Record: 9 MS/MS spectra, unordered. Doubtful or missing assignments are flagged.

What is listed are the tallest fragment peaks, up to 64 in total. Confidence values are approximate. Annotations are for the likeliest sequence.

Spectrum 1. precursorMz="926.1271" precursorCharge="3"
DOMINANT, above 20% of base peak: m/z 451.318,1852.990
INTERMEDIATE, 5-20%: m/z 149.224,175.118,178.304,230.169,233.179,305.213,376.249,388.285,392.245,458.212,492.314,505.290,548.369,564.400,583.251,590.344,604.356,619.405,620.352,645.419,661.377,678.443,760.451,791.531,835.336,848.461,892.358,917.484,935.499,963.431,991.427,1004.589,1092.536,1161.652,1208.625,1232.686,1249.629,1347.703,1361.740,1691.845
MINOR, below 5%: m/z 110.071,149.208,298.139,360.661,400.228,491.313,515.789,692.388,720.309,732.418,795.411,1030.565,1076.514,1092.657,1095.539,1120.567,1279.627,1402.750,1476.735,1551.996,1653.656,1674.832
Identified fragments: Imm-H 110.071, whole tag 305.213, b3^2 360.661, y1 451.318, y2 564.400, b2 583.251, y3 678.443, b3 720.309, y4 791.531, b4 835.336, b5 892.358, a6 963.431, b6 991.427
Leading candidate: [+304.2071]-C[+45.9877]EHDGVMTGAN[+0.9840]GEVSFINIK[+304.2071] (probable)
From protein: Eukaryotic translation initiation factor 3 subunit D (Eif3d, O70194)
Residues: 375-394

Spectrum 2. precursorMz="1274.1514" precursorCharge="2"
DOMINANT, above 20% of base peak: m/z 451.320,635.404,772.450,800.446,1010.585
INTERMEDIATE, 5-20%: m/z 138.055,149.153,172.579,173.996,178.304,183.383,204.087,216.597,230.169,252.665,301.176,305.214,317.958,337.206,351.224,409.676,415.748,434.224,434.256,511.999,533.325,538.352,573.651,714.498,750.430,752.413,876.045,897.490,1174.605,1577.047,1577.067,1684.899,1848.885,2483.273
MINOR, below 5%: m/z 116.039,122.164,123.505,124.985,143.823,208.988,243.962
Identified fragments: whole tag 305.214, b1 434.256, y1 451.320, b2 533.325, y2 538.352, y3 635.404, y4 750.430, a5 772.450, b5 800.446, b6 897.490, b7 1010.585, y7 1174.605, b14-CH4SO 1848.885
Leading candidate: [TMTpro]-EVN[Ammonia-loss]GLPIM[Oxidation]ESNYFDPSK[TMTpro] (favoured)

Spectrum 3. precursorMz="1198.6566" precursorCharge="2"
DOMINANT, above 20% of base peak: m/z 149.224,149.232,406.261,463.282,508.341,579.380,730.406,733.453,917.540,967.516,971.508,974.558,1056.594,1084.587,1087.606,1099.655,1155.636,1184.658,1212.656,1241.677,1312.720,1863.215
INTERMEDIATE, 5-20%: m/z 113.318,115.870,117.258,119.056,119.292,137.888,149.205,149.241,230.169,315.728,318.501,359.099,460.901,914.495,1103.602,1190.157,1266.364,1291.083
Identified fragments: b1 406.261, b2 463.282, y2 508.341, y3 579.380, b5 730.406, b7 914.495, y7 917.540, y19^2 967.516, b8 971.508, y8 974.558, a9 1056.594, b9 1084.587, y9 1087.606, b10 1155.636, y10 1184.658, p-NH3^2 1190.157, b11 1212.656, y11 1241.677, y12 1312.720
Leading candidate: [TMTpro]-TGPP[Oxidation]GPSGIAGPP[Oxidation]GPP[Oxidation]GAAGK[TMTpro] (favoured)

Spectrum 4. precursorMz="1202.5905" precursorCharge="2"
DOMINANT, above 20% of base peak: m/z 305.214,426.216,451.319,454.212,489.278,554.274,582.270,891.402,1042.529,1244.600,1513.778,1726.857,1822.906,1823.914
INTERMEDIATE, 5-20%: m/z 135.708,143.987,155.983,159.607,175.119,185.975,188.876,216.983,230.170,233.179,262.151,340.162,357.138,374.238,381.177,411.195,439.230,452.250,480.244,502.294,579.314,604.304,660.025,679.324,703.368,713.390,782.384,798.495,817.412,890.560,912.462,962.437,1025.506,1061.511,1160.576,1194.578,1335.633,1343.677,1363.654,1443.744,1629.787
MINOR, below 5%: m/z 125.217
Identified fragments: y1 175.119, y2 262.151, whole tag 305.214, internal-PQN 340.162, internal-PPDA 381.177, a1 426.216, internal-PQNV 439.230, b1 454.212, internal-PPDAV 480.244, y4 489.278, a2 554.274, internal-PPDAVV 579.314, b2 582.270, y5 604.304, b3 679.324, y6 703.368, y7 817.412, b5 891.402, b6 962.437, y9-NH3 1025.506, y9 1042.529, b7 1061.511, b8 1160.576, y10 1244.600, y11 1343.677, y13 1513.778, y16 1822.906
Leading candidate: [+304.2071]-C[+45.9877]QPPDAVVW[+15.9949]PQNVDQVSR (uncertain)

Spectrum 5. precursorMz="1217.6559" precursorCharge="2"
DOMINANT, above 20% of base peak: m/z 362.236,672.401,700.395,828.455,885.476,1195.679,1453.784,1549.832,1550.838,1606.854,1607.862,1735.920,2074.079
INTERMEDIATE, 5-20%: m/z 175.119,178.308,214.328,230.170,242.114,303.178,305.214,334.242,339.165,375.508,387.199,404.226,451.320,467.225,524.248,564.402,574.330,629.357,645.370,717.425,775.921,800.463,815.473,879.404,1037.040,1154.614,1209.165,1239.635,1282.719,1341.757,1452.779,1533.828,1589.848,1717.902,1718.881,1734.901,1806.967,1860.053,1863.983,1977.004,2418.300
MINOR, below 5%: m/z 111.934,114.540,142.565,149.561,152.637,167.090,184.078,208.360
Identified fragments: y1 175.119, internal-P[Oxidation]GA 242.114, y3 303.178, whole tag 305.214, a1 334.242, internal-PP[Oxidation]GA 339.165, b1 362.236, y4-NH3 387.199, y4 404.226, internal-PP[Oxidation]GAQ 467.225, internal-PP[Oxidation]GAQG 524.248, y6 574.330, b4 629.357, y7 645.370, a5 672.401, b5 700.395, a6 800.463, y9 815.473, b6 828.455, b7 885.476, y23^2 1037.040, y13 1195.679, b11 1239.635, y14 1282.719, y16 1452.779, y17 1549.832, y18 1606.854, y19-NH3 1717.902, y19 1734.901
Leading candidate: [TMTpro]-GPP[Oxidation]GAQGPP[Oxidation]GSP[Oxidation]GPLGIAGLTGAR (favoured)

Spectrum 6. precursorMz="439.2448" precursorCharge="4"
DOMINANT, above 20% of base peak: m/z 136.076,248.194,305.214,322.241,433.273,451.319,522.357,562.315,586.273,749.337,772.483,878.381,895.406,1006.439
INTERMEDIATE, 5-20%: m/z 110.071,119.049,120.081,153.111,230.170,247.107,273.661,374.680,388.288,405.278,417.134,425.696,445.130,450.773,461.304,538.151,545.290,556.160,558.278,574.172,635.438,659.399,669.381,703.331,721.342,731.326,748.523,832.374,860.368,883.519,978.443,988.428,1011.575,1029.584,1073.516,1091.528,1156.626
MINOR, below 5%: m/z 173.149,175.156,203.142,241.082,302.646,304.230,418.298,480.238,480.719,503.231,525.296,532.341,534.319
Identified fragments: Imm-Y 136.076, whole tag 305.214, a1 405.278, b1 433.273, y1 451.319, y2 522.357, a2 558.278, internal-E[Cation:Al]YEQ 574.172, b2 586.273, y3 635.438, a3 721.342, b3-H2O 731.326, y4 748.523, b3 749.337, b4-H2O 860.368, b4 878.381, a5 978.443, b5-H2O 988.428, b5 1006.439
Leading candidate: [TMTpro]-QEYEQLIAK[TMTpro], carrying an aluminium ion in place of three protons (+23.958 Da) at an undetermined site (probable)
From protein: Keratin, type I cytoskeletal 9 (KRT9, P35527)
Residues: 328-336

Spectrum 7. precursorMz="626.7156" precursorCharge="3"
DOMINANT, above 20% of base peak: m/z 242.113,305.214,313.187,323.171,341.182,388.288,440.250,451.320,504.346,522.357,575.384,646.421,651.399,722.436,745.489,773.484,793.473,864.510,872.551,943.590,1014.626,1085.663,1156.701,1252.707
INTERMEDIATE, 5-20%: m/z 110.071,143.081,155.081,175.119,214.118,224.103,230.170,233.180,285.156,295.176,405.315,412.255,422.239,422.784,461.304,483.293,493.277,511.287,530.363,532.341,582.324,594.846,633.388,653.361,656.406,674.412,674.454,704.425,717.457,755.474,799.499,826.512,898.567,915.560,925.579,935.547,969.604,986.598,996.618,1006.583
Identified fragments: internal-AA 143.081, internal-PG 155.081, internal-AAA 214.118, internal-PGS-H2O 224.103, internal-PGS 242.113, internal-AAAA 285.156, whole tag 305.214, internal-VAAA 313.187, internal-PGSV 341.182, a1 405.315, internal-PGSVV 440.250, y1 451.320, y2-H2O 504.346, internal-PGSVVA 511.287, y2 522.357, b2 530.363, y3-H2O 633.388, a4 646.421, y3 651.399, b4-H2O 656.406, b4 674.412, y4-H2O 704.425, y4 722.436, a5 745.489, b5-H2O 755.474, b5 773.484, y5 793.473, y6 864.510, b6 872.551, b7-H2O 925.579, y7 935.547, b7 943.590, b8-H2O 996.618, y8 1006.583, b8 1014.626, b9 1085.663, b10 1156.701
Leading candidate: K[TMTpro]PGSVVAAAAAEAK[TMTpro] (secure)
Intensity explained: 74%
Cleavages seen: 11 of 13
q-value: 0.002
From protein: Methyl-CpG-binding protein 2 (Mecp2, Q9Z2D6)
Residues: 271-284
Order taken from the database: K1-P2, G3-S4

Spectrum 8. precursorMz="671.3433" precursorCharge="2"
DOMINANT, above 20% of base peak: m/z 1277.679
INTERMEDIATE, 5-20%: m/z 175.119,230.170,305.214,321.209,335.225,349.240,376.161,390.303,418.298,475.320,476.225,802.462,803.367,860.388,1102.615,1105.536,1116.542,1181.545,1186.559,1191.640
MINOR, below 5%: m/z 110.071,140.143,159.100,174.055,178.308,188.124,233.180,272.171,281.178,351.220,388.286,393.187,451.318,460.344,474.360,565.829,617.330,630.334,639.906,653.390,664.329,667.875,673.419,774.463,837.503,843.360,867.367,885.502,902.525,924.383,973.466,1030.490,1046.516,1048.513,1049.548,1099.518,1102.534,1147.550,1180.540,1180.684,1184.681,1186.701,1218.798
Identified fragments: y1 175.119, whole tag 305.214, y2-NH3 376.161, a1 390.303, y2 393.187, b1 418.298, b2 475.320, y3-CH4SO 476.225, b4 673.419, a5 774.463, b5 802.462, y6-CH4SO 803.367, y7-CH4SO 860.388, y6 867.367, b6-CH4SO 885.502, y7 924.383
Leading candidate: [TMTpro]-LGPTEM[Oxidation]W[Dioxidation]R (probable)
Intensity explained: 27%
Cleavages seen: 6 of 7
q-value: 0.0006
From protein: Synemin (Synm, Q70IV5)
Residues: 1129-1136
Order taken from the database: P3-T4

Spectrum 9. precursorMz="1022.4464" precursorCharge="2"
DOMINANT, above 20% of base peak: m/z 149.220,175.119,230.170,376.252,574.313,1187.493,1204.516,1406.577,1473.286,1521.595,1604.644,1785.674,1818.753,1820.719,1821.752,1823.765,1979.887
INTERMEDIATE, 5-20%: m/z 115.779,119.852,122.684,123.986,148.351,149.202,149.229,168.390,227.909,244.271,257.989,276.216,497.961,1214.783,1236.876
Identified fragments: y1 175.119, b1 376.252, b3-CH4SO 574.313, y9-NH3 1187.493, y9 1204.516, y11 1406.577, y12 1521.595, y13-CH4SO 1604.644
Leading candidate: [TMTpro]-AM[Oxidation]DSDWFAQNYM[Dioxidation]GR (outside chance); else [TMTpro]-AM[Oxidation]DSDW[Dioxidation]FAQNYMGR (outside chance)

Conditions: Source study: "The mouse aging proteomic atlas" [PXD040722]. The sample analysed here came from Mus musculus. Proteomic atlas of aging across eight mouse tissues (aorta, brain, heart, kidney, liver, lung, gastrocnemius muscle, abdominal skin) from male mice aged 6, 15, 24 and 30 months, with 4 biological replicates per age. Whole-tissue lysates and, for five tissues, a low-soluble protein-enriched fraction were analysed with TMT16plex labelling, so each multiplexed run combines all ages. Digestion of the proteins employed trypsin. The instrument was Orbitrap Fusion Lumos.